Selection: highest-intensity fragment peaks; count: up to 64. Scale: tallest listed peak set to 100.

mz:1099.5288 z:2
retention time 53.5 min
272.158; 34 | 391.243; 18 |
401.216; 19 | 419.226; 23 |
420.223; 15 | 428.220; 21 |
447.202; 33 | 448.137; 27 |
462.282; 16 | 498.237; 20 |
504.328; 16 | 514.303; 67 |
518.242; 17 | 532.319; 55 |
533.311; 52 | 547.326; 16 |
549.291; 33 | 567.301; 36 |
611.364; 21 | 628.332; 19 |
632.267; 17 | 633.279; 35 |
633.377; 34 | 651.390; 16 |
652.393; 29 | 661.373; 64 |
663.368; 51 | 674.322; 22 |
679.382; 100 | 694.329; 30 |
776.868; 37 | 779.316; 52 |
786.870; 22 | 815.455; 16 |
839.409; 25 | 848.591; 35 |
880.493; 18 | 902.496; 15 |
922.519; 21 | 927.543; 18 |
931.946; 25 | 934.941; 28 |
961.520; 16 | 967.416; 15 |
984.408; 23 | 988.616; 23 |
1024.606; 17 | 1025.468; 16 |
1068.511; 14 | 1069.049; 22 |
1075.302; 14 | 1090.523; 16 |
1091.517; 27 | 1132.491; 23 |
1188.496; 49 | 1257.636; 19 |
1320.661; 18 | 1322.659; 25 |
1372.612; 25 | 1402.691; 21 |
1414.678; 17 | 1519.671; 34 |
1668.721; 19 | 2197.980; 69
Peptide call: SIAFIFPGQGSQSVGM(+15.99)GADLAE (0.90)
Molecular formula: C96H148N24O33S
Theoretical neutral mass: 2197.0361 Da
Bonds covered: 9 of 21
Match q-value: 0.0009
Protein: Malonyl CoA-acyl carrier protein transacylase (CCNA_01746, A0A0H3C853)
Protein positions: 2-23
Protein's organism: Caulobacter vibrioides
Precursor neutral mass: 2197.043 Da
Termini: one end was not made by the enzyme
Residues whose order the peaks leave open: S1-A3, P7-Q9, G10-S13, G15-G17, D19-E22
Identified fragments:
272.158; 34 [b3+] | 391.243; 18 [?] |
401.216; 19 [b4-H2O+] | 419.226; 23 [b4+] |
420.223; 15 [?] | 428.220; 21 [?] |
447.202; 33 [y4+] | 448.137; 27 [?] |
462.282; 16 [?] | 498.237; 20 [?] |
504.328; 16 [?] | 514.303; 67 [b5-H2O+] |
518.242; 17 [y5+] | 532.319; 55 [b5+] |
533.311; 52 [?] | 547.326; 16 [?] |
549.291; 33 [?] | 567.301; 36 [?] |
611.364; 21 [?] | 628.332; 19 [?] |
632.267; 17 [?] | 633.279; 35 [?] |
633.377; 34 [?] | 651.390; 16 [?] |
652.393; 29 [?] | 661.373; 64 [b6-H2O+] |
663.368; 51 [?] | 674.322; 22 [?] |
679.382; 100 [b6+] | 694.329; 30 [?] |
776.868; 37 [?] | 779.316; 52 [y8+] |
786.870; 22 [?] | 815.455; 16 [b8-H2O+] |
839.409; 25 [?] | 848.591; 35 [?] |
880.493; 18 [?] | 902.496; 15 [?] |
922.519; 21 [?] | 927.543; 18 [?] |
931.946; 25 [?] | 934.941; 28 [?] |
961.520; 16 [b9+] | 967.416; 15 [?] |
984.408; 23 [?] | 988.616; 23 [?] |
1024.606; 17 [?] | 1025.468; 16 [?] |
1068.511; 14 [?] | 1069.049; 22 [?] |
1075.302; 14 [?] | 1090.523; 16 [p-H2O++] |
1091.517; 27 [?] | 1132.491; 23 [?] |
1188.496; 49 [?] | 1257.636; 19 [?] |
1320.661; 18 [b13+] | 1322.659; 25 [?] |
1372.612; 25 [?] | 1402.691; 21 [b14-NH3+] |
1414.678; 17 [?] | 1519.671; 34 [y16+] |
1668.721; 19 [?] | 2197.980; 69 [?]

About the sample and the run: Taxon: Caulobacter vibrioides NA1000. Sample conditions: strain: NA1000; medium: PYE. Proteolysis was carried out with trypsin. What were the spectra measured on? timsTOF Pro.